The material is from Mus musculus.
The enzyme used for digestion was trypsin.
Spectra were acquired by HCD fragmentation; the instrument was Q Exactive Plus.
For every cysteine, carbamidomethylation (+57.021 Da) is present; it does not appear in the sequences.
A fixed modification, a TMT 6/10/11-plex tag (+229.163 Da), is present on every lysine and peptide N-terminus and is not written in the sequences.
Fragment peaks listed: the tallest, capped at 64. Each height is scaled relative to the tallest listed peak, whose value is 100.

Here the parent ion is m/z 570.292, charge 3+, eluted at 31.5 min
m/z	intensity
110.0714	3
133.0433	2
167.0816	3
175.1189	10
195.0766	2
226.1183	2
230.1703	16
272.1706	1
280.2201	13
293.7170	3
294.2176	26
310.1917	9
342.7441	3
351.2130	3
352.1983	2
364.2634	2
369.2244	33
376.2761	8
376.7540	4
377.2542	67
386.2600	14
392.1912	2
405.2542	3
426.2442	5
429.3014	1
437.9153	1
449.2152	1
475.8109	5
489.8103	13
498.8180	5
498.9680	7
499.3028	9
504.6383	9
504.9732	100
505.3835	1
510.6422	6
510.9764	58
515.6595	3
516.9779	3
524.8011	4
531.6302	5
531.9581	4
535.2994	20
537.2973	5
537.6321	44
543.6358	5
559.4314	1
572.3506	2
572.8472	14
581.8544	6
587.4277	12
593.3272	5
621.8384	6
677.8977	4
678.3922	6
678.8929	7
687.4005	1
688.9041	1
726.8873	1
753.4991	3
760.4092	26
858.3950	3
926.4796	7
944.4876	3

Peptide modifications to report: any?
Yes, it has phosphorylation on S3 and phosphorylation on S7.

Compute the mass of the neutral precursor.
A neutral mass of 1707.854 Da follows from (m/z − 1.00728) × 3.

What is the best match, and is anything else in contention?
KPS(+79.97)PQPS(+79.97)PPR - 99%

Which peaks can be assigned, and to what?
175.1189: y1; 272.1706: y2; 369.2244: y3; 587.4277: b1; 294.2176: b1++; 342.7441: b2++; 426.2442: b3++; 351.2130: y3-H2O; 352.1983: y3-NH3; 535.2994: y5-H3PO4; 760.4092: y7-H3PO4; 753.4991: b3-H3PO4; 377.2542: b3-H3PO4++; 489.8103: b5-H3PO4++; 621.8384: b7-H3PO4++; 559.4314: a1; 537.6321: prec-H3PO4+++; 226.1183: internal-PQ; 230.1703: intact tag